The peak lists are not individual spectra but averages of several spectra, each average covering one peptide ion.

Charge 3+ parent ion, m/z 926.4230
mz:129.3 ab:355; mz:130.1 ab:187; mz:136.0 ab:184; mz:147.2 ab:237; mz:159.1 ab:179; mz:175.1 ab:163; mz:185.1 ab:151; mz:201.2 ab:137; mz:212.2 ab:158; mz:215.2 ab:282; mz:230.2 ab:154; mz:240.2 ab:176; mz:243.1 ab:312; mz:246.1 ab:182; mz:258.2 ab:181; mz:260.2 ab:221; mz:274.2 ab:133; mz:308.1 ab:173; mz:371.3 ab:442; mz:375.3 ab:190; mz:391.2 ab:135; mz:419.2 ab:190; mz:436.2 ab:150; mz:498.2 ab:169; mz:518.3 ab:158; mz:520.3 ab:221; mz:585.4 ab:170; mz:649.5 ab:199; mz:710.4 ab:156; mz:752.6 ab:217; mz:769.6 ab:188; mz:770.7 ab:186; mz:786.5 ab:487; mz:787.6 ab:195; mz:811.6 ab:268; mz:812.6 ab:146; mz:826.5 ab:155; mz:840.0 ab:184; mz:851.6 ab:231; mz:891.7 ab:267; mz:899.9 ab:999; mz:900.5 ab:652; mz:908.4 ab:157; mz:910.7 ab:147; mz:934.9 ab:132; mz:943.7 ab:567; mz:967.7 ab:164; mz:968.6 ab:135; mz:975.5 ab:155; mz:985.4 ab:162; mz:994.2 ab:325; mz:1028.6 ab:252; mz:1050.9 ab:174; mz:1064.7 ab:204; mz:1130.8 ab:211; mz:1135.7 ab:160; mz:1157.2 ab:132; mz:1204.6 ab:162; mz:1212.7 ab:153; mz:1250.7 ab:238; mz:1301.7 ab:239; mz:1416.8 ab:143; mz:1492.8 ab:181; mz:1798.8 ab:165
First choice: IEQFC[Carbamidomethyl]ITSPNGNDSWEIHEEMLK
Confidence: high
Order taken from the database: I1-E2, N10-N12, S14-W15, E16-I17
Annotated peaks: 147.2: y1 | 260.2: y2 | 391.2: y3 | 520.3: y4 | 649.5: y5 | 786.5: y6 | 1028.6: y8 | 1301.7: y10 | 1416.8: y11 | 851.6: y14^2 | 1798.8: y15 | 899.9: y15^2 | 943.7: y16^2 | 994.2: y17^2 | 1050.9: y18^2 | 1130.8: y19^2 | 243.1: b2 | 371.3: b3 | 518.3: b4 | 129.3: y1-H2O | 1250.7: b21-H2O^2 | 215.2: a2 | 159.1: immonium W | 787.6: y6 iso1

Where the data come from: Taxon: Zea mays. The data were collected using HCD fragmentation. Fragment tolerance: 0.5 m/z.